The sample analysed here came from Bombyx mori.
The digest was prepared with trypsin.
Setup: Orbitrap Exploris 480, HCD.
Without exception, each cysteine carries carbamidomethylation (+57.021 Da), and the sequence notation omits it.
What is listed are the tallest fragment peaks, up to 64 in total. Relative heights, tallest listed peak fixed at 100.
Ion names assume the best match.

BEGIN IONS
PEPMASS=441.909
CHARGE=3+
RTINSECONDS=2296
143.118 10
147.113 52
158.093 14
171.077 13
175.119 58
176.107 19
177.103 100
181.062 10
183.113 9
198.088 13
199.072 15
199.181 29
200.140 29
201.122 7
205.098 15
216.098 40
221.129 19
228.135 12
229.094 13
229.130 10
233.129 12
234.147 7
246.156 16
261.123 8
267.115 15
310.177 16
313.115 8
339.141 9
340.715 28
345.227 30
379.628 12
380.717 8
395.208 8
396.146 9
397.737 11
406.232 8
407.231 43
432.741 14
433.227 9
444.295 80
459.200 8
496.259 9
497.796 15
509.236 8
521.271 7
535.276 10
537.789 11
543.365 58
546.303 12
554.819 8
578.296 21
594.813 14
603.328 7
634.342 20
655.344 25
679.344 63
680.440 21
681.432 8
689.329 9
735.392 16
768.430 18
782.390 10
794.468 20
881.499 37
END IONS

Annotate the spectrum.
y1 175.119, y2 246.156, y3 345.227, y4 444.295, y5 543.365, y6^2+ 340.715, y7 794.468, y7^2+ 397.737, y8 881.499, y9^2+ 497.796, y10^2+ 554.819, b2 216.098, y1-NH3 158.093, y2-NH3 229.130, y8-NH3^2+ 432.741, y10-NH3^2+ 546.303, y11-NH3^2+ 603.328, b2-H2O 198.088, b2-NH3 199.072, b3-NH3 313.115, SNH internal 339.141

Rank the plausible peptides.
TNNLSNHVVVAR 99%
Probable second peptide in the scan: GFTGNPYK (2+, m/z 442.22): y1 147.113, b2 205.098, y2 310.177, y3 407.231, y4 521.271, y5 578.296, y6 679.344